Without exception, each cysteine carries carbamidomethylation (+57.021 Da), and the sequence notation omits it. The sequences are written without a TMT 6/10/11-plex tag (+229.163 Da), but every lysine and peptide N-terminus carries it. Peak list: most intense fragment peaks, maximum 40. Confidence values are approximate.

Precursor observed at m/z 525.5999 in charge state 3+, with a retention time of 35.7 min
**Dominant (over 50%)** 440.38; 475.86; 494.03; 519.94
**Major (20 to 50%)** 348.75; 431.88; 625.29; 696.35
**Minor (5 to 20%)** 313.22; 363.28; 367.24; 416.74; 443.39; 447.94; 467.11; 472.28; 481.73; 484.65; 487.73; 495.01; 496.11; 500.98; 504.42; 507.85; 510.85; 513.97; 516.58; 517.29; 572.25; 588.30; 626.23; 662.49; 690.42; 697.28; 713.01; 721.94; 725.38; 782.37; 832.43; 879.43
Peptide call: HEEAPGHRPTTN
Probability correct: 0.99
Modified residues: only the fixed ones | Monoisotopic mass: 1573.7800 Da | Matched intensity: 79% | Protein: Cysteine and glycine-rich protein 1 (Csrp1, P47875) | Position in protein: 92-103 | Species: Rattus norvegicus | Stretches of unproven order: P9-T11
Peak assignments: 588.30 [y5] | 725.38 [y6 +H] | 363.28 [y6²⁺] | 782.37 [y7 +G] | 879.43 [y8 +P] | 440.38 [y8²⁺] | 475.86 [y9²⁺ +A] | 367.24 [b1 +H] | 496.11 [b2 +E] | 625.29 [b3 +E] | 313.22 [b3²⁺] | 696.35 [b4 +A] | 348.75 [b4²⁺] | 494.03 [b7²⁺ +PGH] | 572.25 [b8²⁺ +R] | 721.94 [b11²⁺ +PTT] | 481.73 [b11³⁺] | 832.43 [b6-H2O] | 416.74 [b6-H2O²⁺] | 662.49 [b10-H2O²⁺] | 713.01 [b11-H2O²⁺] | 519.94 [p-H2O³⁺] | 626.23 [b3 M+1] | 697.28 [b4 M+1]

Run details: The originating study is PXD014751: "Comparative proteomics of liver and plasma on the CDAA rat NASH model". Material from Rattus norvegicus was analysed. The proteins underwent trypsin digestion. Tandem mass spectra were obtained on Orbitrap Fusion Lumos by means of CID fragmentation. The fragment scans are low resolution (about ±0.5 m/z).